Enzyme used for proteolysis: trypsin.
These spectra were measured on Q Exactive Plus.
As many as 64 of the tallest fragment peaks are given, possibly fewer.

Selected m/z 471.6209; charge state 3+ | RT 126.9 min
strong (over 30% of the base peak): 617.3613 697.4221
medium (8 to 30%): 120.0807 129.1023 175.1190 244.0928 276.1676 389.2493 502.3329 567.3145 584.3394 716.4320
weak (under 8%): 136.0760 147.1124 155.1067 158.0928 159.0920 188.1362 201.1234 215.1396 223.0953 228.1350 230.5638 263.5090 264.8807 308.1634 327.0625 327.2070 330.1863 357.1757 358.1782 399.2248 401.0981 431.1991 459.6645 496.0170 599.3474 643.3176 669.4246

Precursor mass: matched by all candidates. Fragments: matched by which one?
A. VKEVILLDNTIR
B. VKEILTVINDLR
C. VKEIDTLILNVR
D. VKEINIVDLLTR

Option D: VKEINIVDLLTR. Number of matched b and y ions: 2 for A, 1 for B, 1 for C and 8 for D.

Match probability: 98%
Fragment ions:
175.12 → y1 +R
276.17 → y2 +T
389.25 → y3 +L
502.33 → y4 +L
617.36 → y5 +D
716.43 → y6 +V
584.34 → b5
697.42 → b6 +I
158.09 → y1-NH3
599.35 → y5-H2O
567.31 → b5-NH3
669.42 → a6
215.14 → int(LT)
228.14 → int(IN)
357.18 → int(EIN)